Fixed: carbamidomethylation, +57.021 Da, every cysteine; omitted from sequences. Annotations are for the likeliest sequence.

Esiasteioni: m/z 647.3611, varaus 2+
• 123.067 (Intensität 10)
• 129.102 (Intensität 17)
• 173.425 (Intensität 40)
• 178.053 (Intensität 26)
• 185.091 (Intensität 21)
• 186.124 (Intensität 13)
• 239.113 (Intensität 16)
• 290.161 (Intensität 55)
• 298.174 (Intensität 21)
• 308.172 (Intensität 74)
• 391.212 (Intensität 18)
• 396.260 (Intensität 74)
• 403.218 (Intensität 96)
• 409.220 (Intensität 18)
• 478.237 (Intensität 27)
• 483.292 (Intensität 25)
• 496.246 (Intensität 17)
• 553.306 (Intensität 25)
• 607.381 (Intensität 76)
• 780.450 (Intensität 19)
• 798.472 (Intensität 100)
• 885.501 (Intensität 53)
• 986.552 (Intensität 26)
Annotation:
- 403.22: y4
- 798.47: y8
- 885.50: y9
- 986.55: y10
- 308.17: b3
- 409.22: b4
- 496.25: b5
- 553.31: y11-H2O^2
- 290.16: b3-H2O
- 391.21: b4-H2O
- 478.24: b5-H2O
- 185.09: internal SP
- 186.12: internal GK
- 239.11: internal HT
- 298.17: internal SPL
- 396.26: internal PLGK
Candidate sequences:
1. GIHTSPLGKPSLS (prob. 90%)
Mods: none | Chemical formula: C57H96N16O18 | Monoisotopic mass: 1292.7089 Da | Matched intensity: 75% | Protein match: Isoform 2 of Fibrinogen alpha chain (FGA, P02671-2) | Protein positions: 631-643 | Precursor neutral mass: 1292.708 Da

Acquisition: Taxon: Homo sapiens. Enzymatic digestion was performed using trypsin. Instrument = Orbitrap Fusion; fragmentation = HCD.